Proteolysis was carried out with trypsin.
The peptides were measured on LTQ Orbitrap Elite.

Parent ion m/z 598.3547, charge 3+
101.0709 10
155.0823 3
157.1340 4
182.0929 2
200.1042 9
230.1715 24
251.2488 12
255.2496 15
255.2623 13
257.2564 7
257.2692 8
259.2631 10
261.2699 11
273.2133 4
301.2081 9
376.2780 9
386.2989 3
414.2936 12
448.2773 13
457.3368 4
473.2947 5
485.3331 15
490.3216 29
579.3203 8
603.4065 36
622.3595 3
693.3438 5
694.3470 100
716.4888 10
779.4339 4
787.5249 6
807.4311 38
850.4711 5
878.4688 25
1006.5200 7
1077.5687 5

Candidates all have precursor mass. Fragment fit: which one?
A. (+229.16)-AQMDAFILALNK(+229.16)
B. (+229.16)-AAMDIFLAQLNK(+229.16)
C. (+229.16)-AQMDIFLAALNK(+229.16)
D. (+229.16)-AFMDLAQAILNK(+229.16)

(+229.16)-AFMDLAQAILNK(+229.16), option D. b and y ions that find a matching peak: 6 for A, 5 for B, 4 for C and 13 for D.

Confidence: 0.99
Peak annotations: 101.0709 [imm Q], 200.1042 [int(AQ)], 230.1715 [tag ion], 273.2133 [a1], 301.2081 [b1], 376.2780 [y1], 448.2773 [b2], 473.2947 [y2-NH3], 490.3216 [y2], 579.3203 [b3], 603.4065 [y3], 694.3470 [b4], 716.4888 [y4], 779.4339 [a5], 787.5249 [y5], 807.4311 [b5], 850.4711 [a6], 878.4688 [b6], 1006.5200 [b7], 1077.5687 [b8]